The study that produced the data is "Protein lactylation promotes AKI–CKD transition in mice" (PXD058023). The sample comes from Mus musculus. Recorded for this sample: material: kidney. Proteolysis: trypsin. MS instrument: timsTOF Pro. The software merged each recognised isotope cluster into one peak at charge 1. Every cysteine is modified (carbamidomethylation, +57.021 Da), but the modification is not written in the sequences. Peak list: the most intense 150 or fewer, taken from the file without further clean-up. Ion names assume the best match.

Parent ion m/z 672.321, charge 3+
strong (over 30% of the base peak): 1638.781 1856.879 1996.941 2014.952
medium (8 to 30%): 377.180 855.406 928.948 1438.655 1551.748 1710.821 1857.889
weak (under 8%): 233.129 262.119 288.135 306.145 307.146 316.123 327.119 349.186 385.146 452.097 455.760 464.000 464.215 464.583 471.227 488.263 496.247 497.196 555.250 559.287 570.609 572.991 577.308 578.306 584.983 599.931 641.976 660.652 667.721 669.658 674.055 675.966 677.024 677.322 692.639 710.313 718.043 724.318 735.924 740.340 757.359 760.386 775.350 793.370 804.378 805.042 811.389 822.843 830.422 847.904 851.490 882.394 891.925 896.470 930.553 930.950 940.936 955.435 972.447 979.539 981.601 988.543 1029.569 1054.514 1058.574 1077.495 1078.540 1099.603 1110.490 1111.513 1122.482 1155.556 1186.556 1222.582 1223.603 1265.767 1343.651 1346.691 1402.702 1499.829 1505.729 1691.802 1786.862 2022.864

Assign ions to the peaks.
972.447: y7+
555.250: y8++
1222.582: y9+
1438.655: y11+
1551.748: y12+
1638.781: y13+
855.406: y14++
570.609: y14+++
1856.879: y15+
928.948: y15++
306.145: b3+
377.180: b4+
464.215: b5+
577.308: b6+
793.370: b8+
891.925: b15++
233.129: y4-H2O++
955.435: y7-NH3+
811.389: y13-NH3++
1691.802: y14-H2O+
288.135: b3-H2O+
559.287: b6-H2O+
775.350: b8-H2O+
349.186: a4+
2014.952: p+
1857.889: y15+ isotope

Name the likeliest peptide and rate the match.
GTFASLSELHCDK(+86.04)LHVD - 0.90